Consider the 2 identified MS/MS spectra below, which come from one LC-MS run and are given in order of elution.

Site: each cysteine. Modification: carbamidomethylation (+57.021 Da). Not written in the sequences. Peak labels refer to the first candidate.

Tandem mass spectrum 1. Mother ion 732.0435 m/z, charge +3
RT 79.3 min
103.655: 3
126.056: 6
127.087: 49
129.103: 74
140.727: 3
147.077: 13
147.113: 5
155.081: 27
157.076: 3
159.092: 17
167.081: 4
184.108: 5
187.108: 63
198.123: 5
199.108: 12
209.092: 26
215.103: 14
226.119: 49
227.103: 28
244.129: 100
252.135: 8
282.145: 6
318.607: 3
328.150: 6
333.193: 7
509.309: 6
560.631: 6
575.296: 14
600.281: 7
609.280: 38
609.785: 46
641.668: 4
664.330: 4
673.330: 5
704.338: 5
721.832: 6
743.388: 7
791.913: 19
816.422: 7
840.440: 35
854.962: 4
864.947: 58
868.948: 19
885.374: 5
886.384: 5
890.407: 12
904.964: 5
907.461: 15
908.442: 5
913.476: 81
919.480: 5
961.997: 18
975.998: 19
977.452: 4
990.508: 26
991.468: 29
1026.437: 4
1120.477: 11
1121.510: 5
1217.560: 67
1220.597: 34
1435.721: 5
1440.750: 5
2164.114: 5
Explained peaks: y1 +Q 147.077, y2 +P 244.129, y8 907.461, y11 +PSE 1220.597, y13 +SK 1435.721, y15++ +PV 816.422, y16++ +P 864.947, y17++ +P 913.476, y18++ +P 961.997, y18+++ 641.668, y19++ +G 990.508, b2 +DV 215.103, b19++ 975.998, y2-H2O 226.119, y2-NH3 227.103, y17-NH3++ 904.964, a2 187.108, GP-CO internal 127.087, GP internal 155.081, GPP internal 252.135, PSP internal 282.145, PPVSK internal 509.309
Candidate: DVGPPPPVSKPSEPRPSPEPQ
Assignment confidence: near certain, 99%
Theoretical neutral mass: 2193.1066 Da
Mass error: +0.9 ppm
Bond coverage: 10 of 20
Species: Homo sapiens
Observed mass: 2193.109 Da
Order taken from the database: D1-V2, P7-V8, S9-K10, P11-E13, P14-E19

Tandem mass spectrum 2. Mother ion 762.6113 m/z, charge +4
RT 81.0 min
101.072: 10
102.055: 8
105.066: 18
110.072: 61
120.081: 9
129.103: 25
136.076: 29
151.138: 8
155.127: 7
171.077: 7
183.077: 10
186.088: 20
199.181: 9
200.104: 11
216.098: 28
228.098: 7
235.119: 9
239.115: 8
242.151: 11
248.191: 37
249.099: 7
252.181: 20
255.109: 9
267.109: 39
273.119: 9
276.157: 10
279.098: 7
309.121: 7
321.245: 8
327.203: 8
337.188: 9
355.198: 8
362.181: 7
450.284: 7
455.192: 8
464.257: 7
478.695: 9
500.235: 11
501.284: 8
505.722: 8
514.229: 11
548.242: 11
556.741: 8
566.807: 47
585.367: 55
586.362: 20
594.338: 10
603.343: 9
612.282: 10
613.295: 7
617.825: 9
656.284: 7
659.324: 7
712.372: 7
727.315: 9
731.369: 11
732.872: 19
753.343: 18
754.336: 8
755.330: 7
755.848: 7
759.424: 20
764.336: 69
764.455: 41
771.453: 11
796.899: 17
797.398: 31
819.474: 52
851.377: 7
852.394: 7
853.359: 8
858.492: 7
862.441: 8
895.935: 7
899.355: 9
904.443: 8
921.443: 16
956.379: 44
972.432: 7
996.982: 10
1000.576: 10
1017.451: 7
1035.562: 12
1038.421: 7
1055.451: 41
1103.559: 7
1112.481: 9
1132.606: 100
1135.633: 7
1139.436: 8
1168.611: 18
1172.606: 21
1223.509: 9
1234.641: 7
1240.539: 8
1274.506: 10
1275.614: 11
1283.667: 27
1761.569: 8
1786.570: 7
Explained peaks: y2 +EK 276.157, y5 +PVL 585.367, y7 +PH 819.474, y9 +SE 1035.562, y10 +P 1132.606, y10++ 566.807, y14++ 732.872, y16++ +AG 796.899, y18++ +SQ 904.443, y20++ +GQ 996.982, b6 612.282, b7 +D 727.315, b9 +GN(deam) 899.355, b10 +G 956.379, b10++ 478.695, b11 +V 1055.451, b12 +G 1112.481, b12++ 556.741, b13 +Q 1240.539, y1-H2O 129.103, y18-NH3++ 895.935, b11-NH3 1038.421, b13-NH3 1223.509, b16-NH3++ 755.330, AGS internal 216.098, GQS-H2O internal 255.109, GQS internal 273.119, Imm-Q 101.072, Imm-E 102.055, Imm-H 110.072, Imm-F 120.081, y16++ isotope 797.398
Candidate: FGHNGVDGN(deam)GVGQSQAGSGSTPSEPHPVLEK
Assignment confidence: very likely, 90%
Theoretical neutral mass: 3046.4017 Da
Mass error: +4.7 ppm
Bond coverage: 14 of 30
Species: Homo sapiens
Observed mass: 3046.416 Da
Order taken from the database: F1-V6, G8-N9, S14-Q15, A16-G17, S18-T21, S23-E24, P25-H26, P27-L29, E30-K31

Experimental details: Derived from Homo sapiens. Recorded for this sample: material: cultured cells; method: SILAC triplex (light, medium, heavy), Q Exactive HCD DDA; mixed cell types: embryonic stem cells, embryonic stem cell-derived MSC, bone marrow-derived MSC; extract: cytosolic protein fraction; fraction: 2. Fragmentation method: HCD.